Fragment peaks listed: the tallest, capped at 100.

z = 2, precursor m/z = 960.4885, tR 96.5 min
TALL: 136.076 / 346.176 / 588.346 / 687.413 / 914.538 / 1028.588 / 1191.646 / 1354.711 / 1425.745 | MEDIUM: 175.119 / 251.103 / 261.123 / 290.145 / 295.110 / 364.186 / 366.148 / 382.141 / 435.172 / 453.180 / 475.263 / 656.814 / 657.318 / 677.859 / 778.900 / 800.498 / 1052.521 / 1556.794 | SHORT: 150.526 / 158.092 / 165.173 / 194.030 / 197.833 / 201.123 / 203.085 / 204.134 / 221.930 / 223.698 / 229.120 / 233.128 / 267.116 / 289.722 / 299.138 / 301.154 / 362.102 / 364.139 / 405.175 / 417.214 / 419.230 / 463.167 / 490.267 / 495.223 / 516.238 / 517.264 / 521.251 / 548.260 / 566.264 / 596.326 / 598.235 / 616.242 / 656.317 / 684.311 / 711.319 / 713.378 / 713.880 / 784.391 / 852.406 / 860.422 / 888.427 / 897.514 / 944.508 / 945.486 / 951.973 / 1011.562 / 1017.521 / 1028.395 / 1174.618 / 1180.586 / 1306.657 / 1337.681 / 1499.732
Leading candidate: LSYMAYYNNLVLK[+57.0215]DR
Assignment confidence: probable
Calculated mass: 1918.9611 Da
Explained intensity: 80%
Cleavages seen: 13 of 14
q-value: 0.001
Taxon: Nematostella vectensis
Order not shown by the fragments: L1-S2
Ions assigned: 175.12 (y1), 290.15 (y2), 475.26 (y3), 588.35 (y4), 687.41 (y5), 800.50 (y6), 914.54 (y7), 1028.59 (y8), 1191.65 (y9), 596.33 (y9++), 1354.71 (y10), 677.86 (y10++), 1425.75 (y11), 713.38 (y11++), 1556.79 (y12), 778.90 (y12++), 860.42 (y13++), 201.12 (b2), 364.19 (b3), 495.22 (b4), 566.26 (b5), 158.09 (y1-NH3), 897.51 (y7-NH3), 1011.56 (y8-NH3), 1174.62 (y9-NH3), 1337.68 (y10-NH3), 346.18 (b3-H2O), 548.26 (b5-H2O), 711.32 (b6-H2O), 951.97 (precursor-NH3++), 203.09 (MA internal), 251.10 (SY internal), 267.12 (YM-CO internal), 295.11 (YM internal), 366.15 (YMA internal), 382.14 (SYM internal), 453.18 (SYMA internal), 136.08 (immonium Y), 713.88 (y11++ M+1)

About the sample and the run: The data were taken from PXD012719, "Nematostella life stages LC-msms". The material is from Nematostella vectensis. Enzyme: trypsin. Which instrument and fragmentation? Q Exactive and HCD.